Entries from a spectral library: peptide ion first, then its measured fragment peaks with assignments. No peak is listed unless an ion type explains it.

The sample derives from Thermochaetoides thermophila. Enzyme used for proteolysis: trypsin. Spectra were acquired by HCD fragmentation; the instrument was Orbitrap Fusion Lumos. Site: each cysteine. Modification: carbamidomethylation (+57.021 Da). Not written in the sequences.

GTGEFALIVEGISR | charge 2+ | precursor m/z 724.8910
[187.0707, 37] [int(GE)],
[201.1230, 17] [int(IS)],
[219.1116, 16] [int(FA)],
[334.1397, 21] [int(GEF)],
[432.2561, 31] [y4],
[561.2985, 28] [y5],
[658.3213, 25] [b7-H2O],
[660.3675, 92] [y6],
[773.4512, 100] [y7],
[886.5343, 90] [y8],
[957.5721, 86] [y9],
[1104.6416, 75] [y10]
Conf.: 99%

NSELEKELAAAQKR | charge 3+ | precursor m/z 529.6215
[202.0818, 46] [b2],
[287.1765, 40] [y5++],
[322.6943, 21] [y6++],
[331.1249, 23] [b3],
[369.1769, 17] [int(EKE-H2O)],
[379.2376, 24] [y7++],
[387.1868, 21] [int(EKE)],
[431.2722, 31] [y3],
[491.6057, 60] [y13+++],
[502.3091, 57] [y4],
[507.8046, 31] [y9++],
[523.9459, 99] [precursor-NH3+++],
[572.3258, 49] [y10++],
[573.3454, 100] [y5],
[628.8689, 86] [y11++],
[644.3824, 89] [y6],
[684.3842, 31] [y12-H2O++],
[684.8856, 37] [y12-H2O++ iso1],
[693.3892, 94] [y12++],
[736.9056, 71] [y13++],
[757.4678, 47] [y7],
[830.3890, 40] [b7],
[886.5127, 29] [y8]
Conf.: 99%

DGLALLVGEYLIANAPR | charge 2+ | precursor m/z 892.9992
[272.1698, 11] [y2],
[286.1391, 18] [b3],
[357.1768, 23] [b4],
[470.2610, 23] [b5],
[917.5172, 24] [y8],
[1046.5718, 19] [y9],
[1103.5835, 100] [y10],
[1202.6492, 53] [y11],
[1315.7280, 28] [y12]
Conf.: 99%

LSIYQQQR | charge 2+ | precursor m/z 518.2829
[183.1125, 4] [b2-H2O],
[201.1230, 17] [b2],
[249.1600, 10] [int(IY-CO)],
[277.1540, 3] [int(IY)],
[286.1508, 2] [y2-NH3],
[292.1290, 3] [int(YQ)],
[296.1965, 14] [b3-H2O],
[303.1771, 4] [y2],
[314.2068, 3] [b3],
[361.6826, 7] [y5++],
[405.2140, 1] [int(IYQ)],
[414.2101, 1] [y3-NH3],
[418.2240, 4] [y6++],
[431.2355, 15] [y3],
[461.7426, 1] [y7++],
[541.2816, 1] [y4-H2O],
[542.2677, 4] [y4-NH3],
[559.2944, 37] [y4],
[705.3317, 6] [y5-NH3],
[722.3575, 100] [y5],
[818.4135, 2] [y6-NH3],
[835.4418, 35] [y6],
[904.4643, 3] [y7-H2O],
[905.4540, 2] [y7-NH3],
[922.4737, 39] [y7]
Conf.: 99%

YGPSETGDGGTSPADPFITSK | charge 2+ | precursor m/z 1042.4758
[185.0916, 6] [int(PS)],
[217.1333, 6] [int(PF-CO)],
[224.1027, 5] [int(GPS-H2O)],
[234.1445, 12] [y2],
[242.1133, 5] [int(GPS)],
[245.1281, 12] [int(PF)],
[284.1237, 7] [int(PAD)],
[296.1240, 6] [int(PSE-H2O)],
[314.1344, 8] [int(PSE)],
[335.1922, 36] [y3],
[358.2126, 6] [int(PFI)],
[360.1552, 4] [int(DPF)],
[371.1559, 8] [int(GPSE)],
[387.1657, 5] [b4-H2O],
[415.1822, 4] [int(PSET)],
[448.2763, 12] [y4],
[459.2596, 5] [int(PFIT)],
[472.2035, 3] [int(PSETG)],
[506.2234, 3] [a5],
[516.2085, 8] [b5-H2O],
[528.2444, 3] [int(PADPF)],
[534.2186, 4] [b5],
[546.2916, 3] [int(PFITS)],
[587.2308, 8] [int(PSETGD)],
[595.3441, 4] [y5],
[617.2560, 5] [b6-H2O],
[635.2645, 3] [b6],
[641.3283, 4] [int(PADPFI)],
[674.3868, 5] [y6-H2O],
[692.3970, 100] [y6],
[789.3047, 3] [b8-H2O],
[807.3160, 5] [b8],
[807.4240, 9] [y7],
[846.3264, 3] [b9-H2O],
[923.9279, 3] [y19-NH3++],
[932.4332, 6] [y19++],
[975.5131, 29] [y9],
[1004.3937, 4] [b11-H2O],
[1033.9696, 3] [precursor-NH3++],
[1062.5454, 12] [y10],
[1091.4261, 5] [b12-H2O],
[1109.4371, 3] [b12],
[1163.5931, 5] [y11],
[1220.6147, 6] [y12],
[1277.6343, 12] [y13],
[1392.5553, 8] [b15],
[1449.6841, 12] [y15],
[1550.7288, 10] [y16],
[1551.7339, 11] [y16 iso1]
Conf.: 99%